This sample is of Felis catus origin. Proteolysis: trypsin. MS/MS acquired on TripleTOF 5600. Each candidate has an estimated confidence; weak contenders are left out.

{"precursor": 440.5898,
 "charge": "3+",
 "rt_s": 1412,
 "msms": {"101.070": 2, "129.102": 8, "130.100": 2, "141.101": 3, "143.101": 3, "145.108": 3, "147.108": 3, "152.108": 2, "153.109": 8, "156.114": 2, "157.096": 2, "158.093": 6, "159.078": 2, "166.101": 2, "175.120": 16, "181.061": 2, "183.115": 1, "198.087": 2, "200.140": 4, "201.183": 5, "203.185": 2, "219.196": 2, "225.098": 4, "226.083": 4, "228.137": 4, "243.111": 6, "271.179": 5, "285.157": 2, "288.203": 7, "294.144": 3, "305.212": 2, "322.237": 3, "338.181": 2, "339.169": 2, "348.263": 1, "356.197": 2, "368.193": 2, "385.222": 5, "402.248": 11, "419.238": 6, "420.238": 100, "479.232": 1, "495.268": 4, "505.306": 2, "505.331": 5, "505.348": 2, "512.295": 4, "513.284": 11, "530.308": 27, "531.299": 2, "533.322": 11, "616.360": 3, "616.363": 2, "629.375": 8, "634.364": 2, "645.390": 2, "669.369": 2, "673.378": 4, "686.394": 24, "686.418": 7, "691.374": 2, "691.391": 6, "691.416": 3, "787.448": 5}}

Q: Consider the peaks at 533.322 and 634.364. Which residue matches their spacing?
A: The residue matching the gap of 101.042 is threonine (T), residue mass 101.048.

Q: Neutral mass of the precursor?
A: 1318.748 Da, which is the difference m/z − 1.00728 multiplied by 3.

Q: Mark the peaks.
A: y1 +R at 175.12, y2 +L at 288.20, y3 +N at 402.25, y4 +Q at 530.31, y5 +V at 629.38, y6 +G at 686.39, y7 +T at 787.45, b1 +[iTRAQ8plex]-D at 420.24, b2 +L at 533.32, b3 +T at 634.36, b4 +G at 691.39, y1-NH3 at 158.09, y2-NH3 at 271.18, y3-NH3 at 385.22, y4-H2O at 512.30, y4-NH3 at 513.28, y6-NH3 at 669.37, b3-H2O at 616.36, b4-H2O at 673.38, a2 at 505.33, GV-CO internal at 129.10, GV internal at 157.10, TG internal at 159.08, GVQ internal at 285.16, Imm-Q at 101.07, tag ion at 305.21

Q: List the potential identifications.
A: {"[iTRAQ8plex]-DLTGVQNLR": "99%"}

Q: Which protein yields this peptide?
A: Spectrin alpha, non-erythrocytic 1 (SPTAN1, A0ABI8AFI9), residues 1800 to 1808.

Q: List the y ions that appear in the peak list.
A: y1, y2, y3, y4, y5, y6 and y7.

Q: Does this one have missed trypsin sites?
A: None were missed.